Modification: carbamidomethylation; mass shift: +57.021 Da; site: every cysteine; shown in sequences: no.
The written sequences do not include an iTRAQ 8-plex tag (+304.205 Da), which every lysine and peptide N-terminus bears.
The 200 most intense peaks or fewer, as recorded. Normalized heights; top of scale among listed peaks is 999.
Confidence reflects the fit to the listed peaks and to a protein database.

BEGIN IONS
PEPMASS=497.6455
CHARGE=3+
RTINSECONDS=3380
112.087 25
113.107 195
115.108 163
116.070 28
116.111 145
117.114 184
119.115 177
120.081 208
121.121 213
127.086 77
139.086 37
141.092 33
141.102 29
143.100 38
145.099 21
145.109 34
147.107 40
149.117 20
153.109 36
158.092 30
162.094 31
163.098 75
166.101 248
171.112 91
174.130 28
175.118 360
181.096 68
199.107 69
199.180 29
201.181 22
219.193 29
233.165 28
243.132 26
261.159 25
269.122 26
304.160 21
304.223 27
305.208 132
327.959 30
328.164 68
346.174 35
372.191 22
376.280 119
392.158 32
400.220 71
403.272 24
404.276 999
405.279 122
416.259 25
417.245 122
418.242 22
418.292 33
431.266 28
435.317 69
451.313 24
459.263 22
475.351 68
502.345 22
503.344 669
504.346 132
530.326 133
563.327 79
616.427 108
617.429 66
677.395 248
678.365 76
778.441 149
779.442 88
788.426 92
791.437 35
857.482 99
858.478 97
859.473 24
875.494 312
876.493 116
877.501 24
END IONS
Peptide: VVLPTFILER, firm
Formula: C64[13C]7H119N16[15N]O17
Calculated monoisotopic mass: 1489.9175 Da
Bond coverage: 9 of 9
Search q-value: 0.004
Stretches of unproven order: none
Ions assigned: immonium R-NH3 (112.087) | reporter (113.107) | reporter (115.108) | reporter (116.111) | reporter (117.114) | reporter (119.115) | reporter (121.121) | y1-NH3 (158.092) | int PT-CO (171.112) | y1 (175.118) | int PT-H2O (181.096) | int PT (199.107) | int FI-CO (233.165) | int LE (243.132) | int FI (261.159) | y2 (304.160) | whole tag (305.208) | int PTF-H2O (328.164) | int PTF (346.174) | a1 (376.280) | y3-NH3 (400.220) | b1 (404.276) | b1 M+1 (405.279) | y3 (417.245) | a2 (475.351) | b2 (503.344) | b2 M+1 (504.346) | y4 (530.326) | b3 (616.427) | b3 M+1 (617.429) | y5 (677.395) | y6 (778.441) | y6 M+1 (779.442) | y7-H2O (857.482) | y7-H2O M+1 (858.478) | y7 (875.494) | y7 M+1 (876.493) | y7 M+2 (877.501)

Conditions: Proteolysis was carried out with trypsin. Spectra were acquired on Q Exactive.